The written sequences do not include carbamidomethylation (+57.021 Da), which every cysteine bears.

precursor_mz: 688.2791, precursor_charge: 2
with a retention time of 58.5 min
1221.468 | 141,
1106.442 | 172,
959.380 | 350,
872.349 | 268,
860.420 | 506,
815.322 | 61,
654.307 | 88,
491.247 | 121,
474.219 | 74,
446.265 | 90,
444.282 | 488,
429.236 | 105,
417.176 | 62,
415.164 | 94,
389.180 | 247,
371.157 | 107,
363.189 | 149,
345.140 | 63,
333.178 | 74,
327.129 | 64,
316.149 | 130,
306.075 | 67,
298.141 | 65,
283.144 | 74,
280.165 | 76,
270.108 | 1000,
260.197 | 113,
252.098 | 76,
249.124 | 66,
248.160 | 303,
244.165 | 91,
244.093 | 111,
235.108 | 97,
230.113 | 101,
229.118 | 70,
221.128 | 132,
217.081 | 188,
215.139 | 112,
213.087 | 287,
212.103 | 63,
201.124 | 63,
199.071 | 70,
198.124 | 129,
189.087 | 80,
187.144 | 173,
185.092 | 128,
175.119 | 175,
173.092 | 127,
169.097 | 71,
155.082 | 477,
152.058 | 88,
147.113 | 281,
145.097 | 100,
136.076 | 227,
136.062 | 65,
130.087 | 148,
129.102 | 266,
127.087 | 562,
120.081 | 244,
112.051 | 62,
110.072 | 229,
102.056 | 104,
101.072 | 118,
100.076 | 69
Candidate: GPDFSGCYQ(+0.98)DTK
Confidence: toss-up
Fragment ions:
immonium F: 120.081
a2: 127.087
y1-H2O: 129.102
y1-NH3: 130.087
immonium Y: 136.076
y1: 147.113
b2: 155.082
PD-CO internal: 185.092
DT-CO internal: 189.087
DT-H2O internal: 199.071
PD internal: 213.087
DT internal: 217.081
FS internal: 235.108
y2: 248.160
b3-H2O: 252.098
b3: 270.108
y3: 363.189
a4: 389.180
b4: 417.176
y4-H2O: 474.219
y6: 815.322
y7: 872.349
y8: 959.380
y9: 1106.442
y10: 1221.468

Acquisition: The study covers Caenorhabditis elegans and Homo sapiens. The protease used was trypsin. Instrument: Q Exactive HF (fragmentation by HCD).